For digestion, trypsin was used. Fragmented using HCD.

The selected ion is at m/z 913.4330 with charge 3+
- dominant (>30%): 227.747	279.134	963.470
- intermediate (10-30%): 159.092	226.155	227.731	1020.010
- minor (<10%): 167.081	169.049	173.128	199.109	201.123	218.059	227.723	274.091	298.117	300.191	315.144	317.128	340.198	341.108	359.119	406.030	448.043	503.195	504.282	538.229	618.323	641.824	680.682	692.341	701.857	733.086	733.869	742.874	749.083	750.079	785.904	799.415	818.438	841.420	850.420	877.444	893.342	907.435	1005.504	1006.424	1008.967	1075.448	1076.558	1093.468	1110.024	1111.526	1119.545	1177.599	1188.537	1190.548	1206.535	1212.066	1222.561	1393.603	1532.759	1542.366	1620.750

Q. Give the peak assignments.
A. y2 +PY at 279.134 | y4 +PK at 504.282 | y5 +N at 618.323 | y8 +TAS at 877.444 | y9 +Q at 1005.504 | y10 +N at 1119.545 | y13 +WQV at 1532.759 | b2 +C[Carbamidomethyl]G at 218.059 | b3 +V at 317.128 | b5 +AD at 503.195 | b9 at 893.342 | b10 +L at 1006.424 | b11 +S at 1093.468 | b12 +I at 1206.535 | y20-NH3(2+) at 1110.024 | b11-H2O at 1075.448 | b12-H2O at 1188.537 | parent-H2O(3+) at 907.435 | internal NPK at 340.198 | internal DGEG at 359.119 | W immonium at 159.092

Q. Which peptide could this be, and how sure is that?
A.
  C[Carbamidomethyl]GVADGEGFLSIWQVNQTASNPKPY - 99%